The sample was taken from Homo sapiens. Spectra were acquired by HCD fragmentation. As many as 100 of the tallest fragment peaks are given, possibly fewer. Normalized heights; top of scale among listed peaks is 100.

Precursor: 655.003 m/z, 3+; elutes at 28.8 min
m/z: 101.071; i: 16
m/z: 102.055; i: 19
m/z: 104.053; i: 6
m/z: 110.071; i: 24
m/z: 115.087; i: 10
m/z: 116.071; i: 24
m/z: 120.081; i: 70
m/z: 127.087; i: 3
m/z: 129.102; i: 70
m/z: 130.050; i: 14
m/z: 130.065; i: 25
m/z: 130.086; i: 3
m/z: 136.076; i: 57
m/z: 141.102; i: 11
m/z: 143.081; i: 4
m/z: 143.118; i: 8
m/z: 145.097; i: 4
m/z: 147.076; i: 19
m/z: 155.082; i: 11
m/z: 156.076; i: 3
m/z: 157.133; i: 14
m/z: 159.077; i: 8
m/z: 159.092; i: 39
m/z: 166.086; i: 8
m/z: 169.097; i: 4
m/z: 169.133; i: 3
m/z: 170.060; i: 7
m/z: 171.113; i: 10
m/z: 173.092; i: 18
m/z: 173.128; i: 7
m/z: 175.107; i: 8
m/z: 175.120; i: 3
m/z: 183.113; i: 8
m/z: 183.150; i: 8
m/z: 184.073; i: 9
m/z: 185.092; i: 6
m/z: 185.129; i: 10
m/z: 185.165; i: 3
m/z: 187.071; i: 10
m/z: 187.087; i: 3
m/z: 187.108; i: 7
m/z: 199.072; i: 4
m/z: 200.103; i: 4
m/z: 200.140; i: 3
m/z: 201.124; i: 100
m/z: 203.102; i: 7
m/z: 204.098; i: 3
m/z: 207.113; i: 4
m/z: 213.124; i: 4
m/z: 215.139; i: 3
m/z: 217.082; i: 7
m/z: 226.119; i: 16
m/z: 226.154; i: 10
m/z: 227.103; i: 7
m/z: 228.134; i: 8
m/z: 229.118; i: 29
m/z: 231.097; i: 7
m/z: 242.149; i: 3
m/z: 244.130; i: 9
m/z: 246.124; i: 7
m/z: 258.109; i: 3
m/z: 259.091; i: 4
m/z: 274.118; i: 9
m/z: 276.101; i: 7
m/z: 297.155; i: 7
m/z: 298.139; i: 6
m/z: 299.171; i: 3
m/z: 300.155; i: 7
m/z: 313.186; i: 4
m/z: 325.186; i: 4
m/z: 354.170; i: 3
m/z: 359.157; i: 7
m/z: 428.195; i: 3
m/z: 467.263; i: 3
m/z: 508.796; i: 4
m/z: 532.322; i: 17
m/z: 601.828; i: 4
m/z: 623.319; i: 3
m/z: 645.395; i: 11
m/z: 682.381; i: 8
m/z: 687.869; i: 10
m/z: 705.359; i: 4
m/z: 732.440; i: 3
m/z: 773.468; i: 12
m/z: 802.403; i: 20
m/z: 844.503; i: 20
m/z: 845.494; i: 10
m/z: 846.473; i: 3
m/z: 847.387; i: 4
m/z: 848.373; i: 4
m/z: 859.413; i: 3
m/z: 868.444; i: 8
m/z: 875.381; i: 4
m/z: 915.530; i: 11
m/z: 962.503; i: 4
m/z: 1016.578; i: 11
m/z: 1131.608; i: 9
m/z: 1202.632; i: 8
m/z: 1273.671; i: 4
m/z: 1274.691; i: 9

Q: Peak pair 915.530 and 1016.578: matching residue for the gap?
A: The gap is 101.048, which matches threonine (T), residue mass 101.048.

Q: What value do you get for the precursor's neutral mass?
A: (m/z − 1.00728) × 3 = 1961.987 Da.

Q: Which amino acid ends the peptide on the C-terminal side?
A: Lysine [K].

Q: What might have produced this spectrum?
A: DLSSWTAADTAAQITQRK
Chance of being right: 0.99

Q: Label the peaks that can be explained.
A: 101.071 (immonium Q), 129.102 (y1-H2O), 130.086 (y1-NH3), 159.092 (immonium W), 201.124 (a2), 226.119 (int TAA-H2O), 229.118 (b2), 244.130 (int TAA), 258.109 (int AAD), 298.139 (b3-H2O), 313.186 (int AQI), 359.157 (int TAAD), 508.796 (y9^2), 532.322 (y4), 601.828 (y11^2), 645.395 (y5), 687.869 (y13^2), 773.468 (y6), 844.503 (y7), 859.413 (y16-NH3^2), 915.530 (y8), 1016.578 (y9), 1131.608 (y10), 1202.632 (y11), 1273.671 (y12)